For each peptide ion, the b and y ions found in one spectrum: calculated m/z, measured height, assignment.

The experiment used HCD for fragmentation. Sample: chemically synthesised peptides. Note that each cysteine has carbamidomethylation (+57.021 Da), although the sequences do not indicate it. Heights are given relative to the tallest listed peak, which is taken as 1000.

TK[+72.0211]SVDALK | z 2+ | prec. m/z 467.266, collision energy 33
[
* 147.113,286 [y1]
* 260.197,170 [y2]
* 302.171,202 [b2]
* 331.234,190 [y3]
* 389.203,75 [b3]
* 416.742,78 [y7²⁺]
* 446.261,147 [y4]
* 545.329,105 [y5]
* 603.298,39 [b5]
* 632.361,1000 [y6]
* 674.336,15 [b6]
* 832.477,157 [y7]
]

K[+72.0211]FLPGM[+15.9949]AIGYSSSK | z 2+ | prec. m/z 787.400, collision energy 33
[
* 147.113,69 [y1]
* 234.145,59 [y2]
* 321.177,55 [y3]
* 348.192,975 [b2]
* 408.209,110 [y4]
* 461.276,805 [b3]
* 557.266,317 [y11²⁺]
* 571.272,66 [y5]
* 613.808,116 [y12²⁺]
* 628.294,390 [y6]
* 741.378,147 [y7]
* 812.415,153 [y8]
* 959.450,35 [y9]
* 1016.472,116 [y10]
* 1113.525,1000 [y11]
* 1226.609,154 [y12]
* 1373.677,34 [y13]
]

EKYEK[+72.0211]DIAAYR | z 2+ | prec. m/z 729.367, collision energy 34
[
* 175.119,163 [y1]
* 258.145,81 [b2]
* 338.182,74 [y2]
* 409.219,133 [y3]
* 421.208,188 [b3]
* 454.745,26 [y7²⁺]
* 480.257,257 [y4]
* 519.267,7 [y8²⁺]
* 550.251,35 [b4]
* 593.341,369 [y5]
* 600.798,23 [y9²⁺]
* 664.846,133 [y10²⁺]
* 708.367,405 [y6]
* 750.367,22 [b5]
* 865.394,32 [b6]
* 908.484,488 [y7]
* 978.478,15 [b7]
* 1037.526,574 [y8]
* 1049.515,5 [b8]
* 1120.552,12 [b9]
* 1200.589,1000 [y9]
]

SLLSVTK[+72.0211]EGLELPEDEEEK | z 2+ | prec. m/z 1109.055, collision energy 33
[
* 147.113,83 [y1]
* 201.123,64 [b2]
* 276.155,75 [y2]
* 405.198,33 [y3]
* 534.241,114 [y4]
* 649.268,111 [y5]
* 875.363,1000 [y7]
* 988.447,282 [y8]
* 1117.490,91 [y9]
* 1230.574,51 [y10]
* 1287.595,147 [y11]
* 1416.638,111 [y12]
]

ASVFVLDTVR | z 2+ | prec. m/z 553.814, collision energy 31
[
* 159.076,147 [b2]
* 175.119,242 [y1]
* 258.145,260 [b3]
* 274.187,24 [y2]
* 351.711,14 [y6²⁺]
* 375.235,251 [y3]
* 405.213,119 [b4]
* 490.262,283 [y4]
* 504.282,28 [b5]
* 518.295,20 [y9²⁺]
* 603.346,803 [y5]
* 617.366,4 [b6]
* 702.414,804 [y6]
* 849.483,1000 [y7]
* 948.551,113 [y8]
* 1035.583,33 [y9]
]

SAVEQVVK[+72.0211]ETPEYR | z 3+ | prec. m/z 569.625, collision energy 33
[
* 159.076,277 [b2]
* 175.119,756 [y1]
* 258.145,630 [b3]
* 282.642,153 [y4²⁺]
* 338.182,375 [y2]
* 387.187,141 [b4]
* 467.225,80 [y3]
* 515.246,216 [b5]
* 564.278,1000 [y4]
* 614.314,261 [b6]
* 665.325,417 [y5]
* 713.383,137 [b7]
* 794.368,675 [y6]
* 994.484,524 [y7]
* 1093.552,353 [y8]
* 1192.621,82 [y9]
]

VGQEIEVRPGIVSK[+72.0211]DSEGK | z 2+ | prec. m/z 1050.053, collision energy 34
[
* 147.113,265 [y1]
* 204.134,918 [y2]
* 285.156,351 [b3]
* 333.177,232 [y3]
* 414.198,354 [b4]
* 420.209,1000 [y4]
* 527.282,123 [b5]
* 535.236,468 [y5]
* 656.325,136 [b6]
* 722.394,134 [y13²⁺]
* 735.352,214 [y6]
* 822.384,496 [y7]
* 843.457,240 [y15²⁺]
* 911.495,671 [b8]
* 921.452,173 [y8]
* 972.008,135 [y17²⁺]
* 1000.518,336 [y18²⁺]
* 1178.653,214 [b11]
* 1188.611,615 [y11]
* 1277.721,503 [b12]
* 1344.712,300 [y12]
* 1364.753,141 [b13]
* 1443.780,341 [y13]
* 1564.869,213 [b14]
* 1572.823,391 [y14]
* 1679.896,636 [b15]
* 1685.907,147 [y15]
* 1766.928,144 [b16]
* 1895.971,297 [b17]
]

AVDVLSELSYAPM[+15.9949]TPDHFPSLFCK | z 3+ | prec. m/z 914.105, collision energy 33
[
* 147.113,130 [y1]
* 171.113,293 [b2]
* 286.140,1000 [b3]
* 385.208,355 [b4]
* 498.292,99 [b5]
* 585.324,43 [b6]
* 995.467,80 [b18²⁺]
* 1335.135,52 [y23²⁺]
]

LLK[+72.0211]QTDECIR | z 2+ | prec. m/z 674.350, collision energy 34
[
* 175.119,842 [y1]
* 227.175,407 [b2]
* 288.203,168 [y2]
* 427.292,1000 [b3]
* 793.351,83 [y6]
]

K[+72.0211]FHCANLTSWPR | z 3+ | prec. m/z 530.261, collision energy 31
[
* 175.119,466 [y1]
* 229.629,35 [y3²⁺]
* 243.129,49 [b3²⁺]
* 272.172,523 [y2]
* 348.192,72 [b2]
* 380.211,7 [y6²⁺]
* 458.251,927 [y3]
* 485.251,275 [b3]
* 545.283,1000 [y4]
* 552.766,72 [y9²⁺]
* 621.296,10 [y10²⁺]
* 646.331,954 [y5]
* 694.830,11 [y11²⁺]
* 759.415,188 [y6]
* 873.458,35 [y7]
* 943.445,12 [b7]
]